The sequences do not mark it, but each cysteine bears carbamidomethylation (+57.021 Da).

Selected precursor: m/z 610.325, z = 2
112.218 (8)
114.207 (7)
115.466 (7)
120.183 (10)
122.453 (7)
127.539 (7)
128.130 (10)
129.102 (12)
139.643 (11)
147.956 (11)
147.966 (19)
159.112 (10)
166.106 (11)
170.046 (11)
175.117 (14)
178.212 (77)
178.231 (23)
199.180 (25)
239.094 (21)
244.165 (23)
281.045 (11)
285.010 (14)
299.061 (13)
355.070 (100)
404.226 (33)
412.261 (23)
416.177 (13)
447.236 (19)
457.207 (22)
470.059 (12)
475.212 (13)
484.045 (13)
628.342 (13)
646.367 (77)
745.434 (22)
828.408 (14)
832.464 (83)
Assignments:
175.117 → y1 +R
404.226 → y3 +TQ
646.367 → y4 +K[GG]
745.434 → y5 +V
832.464 → y6 +S
475.212 → b4
457.207 → b4-H2O
Putative peptide: [Gln->pyro-Glu]-QYISVK[GG]TQR
Posterior probability: 99%
Modified residues: cyclisation to pyroglutamate on the N-terminus and a diglycine remnant of ubiquitin on K6 | Explained intensity: 32% | Protein match: Ribosomal RNA processing protein 1 homolog B (RRP1B, Q14684)

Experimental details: The specimen is from Homo sapiens. Experimental condition: strain: HEK293T; material: cells; genotype: mysterin RING finger and ATPase mutant (H4014N/K2426A/K2775A) overexpression; extract: K-ε-GG ubiquitin remnant peptide enrichment. The proteins had been digested by trypsin. Mass spectrometer: Orbitrap Fusion Lumos. Fragmentation method: HCD.